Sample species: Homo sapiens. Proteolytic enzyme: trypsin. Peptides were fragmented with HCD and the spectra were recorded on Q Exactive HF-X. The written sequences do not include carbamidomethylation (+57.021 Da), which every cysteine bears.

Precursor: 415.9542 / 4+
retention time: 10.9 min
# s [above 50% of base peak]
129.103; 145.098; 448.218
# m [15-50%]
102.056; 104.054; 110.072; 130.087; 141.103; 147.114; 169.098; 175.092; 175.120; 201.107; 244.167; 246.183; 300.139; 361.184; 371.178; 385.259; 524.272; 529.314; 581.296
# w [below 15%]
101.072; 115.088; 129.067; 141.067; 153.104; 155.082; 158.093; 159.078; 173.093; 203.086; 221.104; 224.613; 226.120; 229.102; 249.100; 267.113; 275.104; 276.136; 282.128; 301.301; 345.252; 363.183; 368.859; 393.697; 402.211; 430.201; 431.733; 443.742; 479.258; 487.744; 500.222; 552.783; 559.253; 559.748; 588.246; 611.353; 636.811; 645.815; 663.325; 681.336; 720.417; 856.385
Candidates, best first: {"APMAEGGGQNHHEVVK": 0.99}
Calculated monoisotopic mass: 1659.7787 Da
Mass error: +5.4 ppm
Measured neutral mass: 1659.788 Da
Peptide ends: one end was not made by the enzyme
Stretches of unproven order: A1-P2, G8-Q9, N10-H11, H12-E13
Assigned peaks:
101.072,Q immonium
102.056,E immonium
104.054,M immonium
110.072,H immonium
129.103,y1-H2O
130.087,y1-NH3
141.103,a2
147.114,y1
169.098,b2
246.183,y2
282.128,b3-H2O
300.139,b3
345.252,y3
368.859,y10^3
371.178,b4
431.733,y7^2
500.222,b5
524.272,y9^2
552.783,y10^2
581.296,y11^2
611.353,y5
636.811,y12-H2O^2
645.815,y12^2
681.336,y13^2